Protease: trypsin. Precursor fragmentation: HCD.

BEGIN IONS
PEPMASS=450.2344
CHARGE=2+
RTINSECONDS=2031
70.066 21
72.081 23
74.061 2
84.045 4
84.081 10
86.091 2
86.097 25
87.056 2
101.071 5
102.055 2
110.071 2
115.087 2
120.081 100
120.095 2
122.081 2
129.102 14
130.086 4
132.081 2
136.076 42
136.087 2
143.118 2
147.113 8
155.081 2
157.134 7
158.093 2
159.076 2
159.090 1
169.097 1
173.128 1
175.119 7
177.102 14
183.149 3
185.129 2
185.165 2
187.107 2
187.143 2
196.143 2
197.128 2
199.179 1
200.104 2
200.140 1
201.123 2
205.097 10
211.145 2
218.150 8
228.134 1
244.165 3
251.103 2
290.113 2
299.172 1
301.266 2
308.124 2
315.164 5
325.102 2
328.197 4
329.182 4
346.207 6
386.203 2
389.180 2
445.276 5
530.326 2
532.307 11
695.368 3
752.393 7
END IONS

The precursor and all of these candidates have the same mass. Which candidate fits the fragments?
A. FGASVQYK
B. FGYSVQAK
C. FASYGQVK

B, FGYSVQAK.

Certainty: 0.99
Peaks accounted for: imm(F) = 120.081; imm(Y) = 136.076; imm(V) = 72.081; y1-H2O = 129.102; a2 = 177.102; y5 = 532.307; b2 = 205.097; imm(K-NH3) = 84.081; y1 = 147.113; y2 = 218.150; y7 = 752.393; y3 = 346.207; internal-SVQ = 315.164; imm(Q) = 101.071; y4 = 445.276; y3-H2O = 328.197; y3-NH3 = 329.182; y1-NH3 = 130.086; imm(Q-NH3) = 84.045; y6 = 695.368; y2-NH3 = 201.123; internal-SVQA = 386.203; internal-SV = 187.107; internal-GYS = 308.124; internal-YS = 251.103; internal-QA = 200.104; internal-GYS-H2O = 290.113; internal-SV-H2O = 169.097; internal-VQ = 228.134; y2-H2O = 200.140; internal-VQA = 299.172